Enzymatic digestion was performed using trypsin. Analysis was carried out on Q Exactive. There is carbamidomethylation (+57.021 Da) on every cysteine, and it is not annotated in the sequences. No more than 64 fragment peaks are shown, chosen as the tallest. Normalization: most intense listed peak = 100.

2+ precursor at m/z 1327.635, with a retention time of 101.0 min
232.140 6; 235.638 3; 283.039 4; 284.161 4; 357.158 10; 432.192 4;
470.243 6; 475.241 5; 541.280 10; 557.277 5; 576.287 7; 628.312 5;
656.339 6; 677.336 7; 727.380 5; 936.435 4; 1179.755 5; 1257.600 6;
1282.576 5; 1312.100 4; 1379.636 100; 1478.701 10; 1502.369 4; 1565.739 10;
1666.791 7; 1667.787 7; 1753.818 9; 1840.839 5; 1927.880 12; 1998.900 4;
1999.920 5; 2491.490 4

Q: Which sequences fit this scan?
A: VSPVCLASSSTSVPSGTTCVTTGWGR
How sure: 0.99

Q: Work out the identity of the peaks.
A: 232.140: y(2), 284.161: b(3), 357.158: internal PVC, 432.192: internal CLAS, 470.243: internal PVCL, 475.241: y(4), 541.280: internal PVCLA, 576.287: y(5), 628.312: internal PVCLAS, 656.339: b(6), 677.336: y(6), 727.380: b(7), 936.435: y(8), 1282.576: y(12), 1379.636: y(13), 1478.701: y(14), 1565.739: y(15), 1666.791: y(16), 1667.787: y(16) 13C, 1753.818: y(17), 1840.839: y(18), 1927.880: y(19), 1998.900: y(20), 1999.920: y(20) 13C

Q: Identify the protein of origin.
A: chymotrypsin (Q4QY77), residues 135 to 160 (not unique: other genes encoding it, 1).

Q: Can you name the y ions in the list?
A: y2, y4, y5, y6, y8, y12, y13, y14, y15, y16, y17, y18, y19 and y20.

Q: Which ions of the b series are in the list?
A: b3, b6 and b7.